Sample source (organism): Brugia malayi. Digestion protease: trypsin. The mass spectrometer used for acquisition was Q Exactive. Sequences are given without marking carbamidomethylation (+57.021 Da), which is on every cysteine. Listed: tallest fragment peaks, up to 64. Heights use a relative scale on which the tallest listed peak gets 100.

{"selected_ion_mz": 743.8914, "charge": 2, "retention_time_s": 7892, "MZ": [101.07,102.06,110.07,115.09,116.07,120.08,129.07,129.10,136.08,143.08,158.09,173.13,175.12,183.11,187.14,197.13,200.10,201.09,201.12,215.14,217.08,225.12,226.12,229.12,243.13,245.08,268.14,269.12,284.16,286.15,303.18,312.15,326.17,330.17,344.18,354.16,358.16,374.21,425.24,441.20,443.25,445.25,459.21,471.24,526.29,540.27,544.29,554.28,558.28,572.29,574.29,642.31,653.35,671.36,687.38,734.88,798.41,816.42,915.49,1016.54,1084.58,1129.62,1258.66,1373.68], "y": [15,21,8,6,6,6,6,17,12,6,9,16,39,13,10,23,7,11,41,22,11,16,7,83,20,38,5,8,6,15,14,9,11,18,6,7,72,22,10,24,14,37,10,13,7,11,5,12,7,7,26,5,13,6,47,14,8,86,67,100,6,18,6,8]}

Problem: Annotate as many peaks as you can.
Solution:
y(1)+	175.12
y(2)+	303.18
y(3)+	374.21
y(4)+	445.25
y(5)+	574.29
y(6)+	687.38
y(7)+	816.42
y(8)+	915.49
y(9)+	1016.54
y(10)+	1129.62
y(11)+	1258.66
y(12)+	1373.68
b(2)+	229.12
b(3)+	358.16
b(4)+	471.24
b(5)+	572.29
b(6)+	671.36
y(1)-NH3+	158.09
y(2)-NH3+	286.15
y(7)-H2O+	798.41
b(5)-H2O+	554.28
b(6)-H2O+	653.35
a(2)+	201.12
a(3)+	330.17
a(4)+	443.25
a(5)+	544.29
p-H2O++	734.88
int. AA-CO	115.09
int. AA	143.08
int. LT-CO	187.14
int. LT-H2O	197.13
int. AQ	200.10
int. EA	201.09
int. LT	215.14
int. DE-CO	217.08
int. EL-H2O	225.12
int. EL	243.13
int. DE	245.08
int. ELT-H2O	326.17
int. ELT	344.18
int. DELT	459.21
Q immonium	101.07
E immonium	102.06

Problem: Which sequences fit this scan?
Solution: IDELTVELEAAQR (near certain)

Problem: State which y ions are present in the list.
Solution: y1, y2, y3, y4, y5, y6, y7, y8, y9, y10, y11 and y12.

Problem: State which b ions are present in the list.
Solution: b2, b3, b4, b5 and b6.

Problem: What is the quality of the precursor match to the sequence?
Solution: Theoretical m/z = 743.8910, thus error = +0.5 ppm.